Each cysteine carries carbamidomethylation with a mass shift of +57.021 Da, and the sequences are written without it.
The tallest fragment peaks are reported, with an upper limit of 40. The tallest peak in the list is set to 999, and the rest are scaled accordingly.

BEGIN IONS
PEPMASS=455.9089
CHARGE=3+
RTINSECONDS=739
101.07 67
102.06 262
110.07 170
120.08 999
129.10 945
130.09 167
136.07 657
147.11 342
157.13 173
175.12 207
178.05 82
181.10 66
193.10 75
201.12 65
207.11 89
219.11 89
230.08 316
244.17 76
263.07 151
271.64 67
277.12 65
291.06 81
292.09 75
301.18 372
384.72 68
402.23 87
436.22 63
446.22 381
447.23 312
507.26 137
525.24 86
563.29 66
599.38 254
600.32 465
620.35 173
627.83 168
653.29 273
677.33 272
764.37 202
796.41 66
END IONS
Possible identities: {"HTATNQIPTTPGK": "very likely, 90%"}
Error: +0.0 ppm | Backbone bonds with an ion: 6 of 12 | Protein match: Beta-glucanase (bglS, P04957) | Protein's organism: Bacillus subtilis
Matched peaks:
- 147.11: y1
- 301.18: y3
- 402.23: y4
- 600.32: y6
- 525.24: b5
- 653.29: b6
- 129.10: y1-H2O
- 130.09: y1-NH3
- 101.07: imm Q
- 110.07: imm H

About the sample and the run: Sample origin: Bacillus subtilis. Cell pellets lysed in urea/CTAB buffer, proteins embedded in photopolymerised polyacrylamide plugs, reduced, alkylated, in-gel trypsin digestion; nanoLC C18 (nanoACQUITY) coupled to Q Exactive Plus, positive mode, top-10 data-dependent HCD. Sample conditions: strain: NCIB3610. The protease here was trypsin.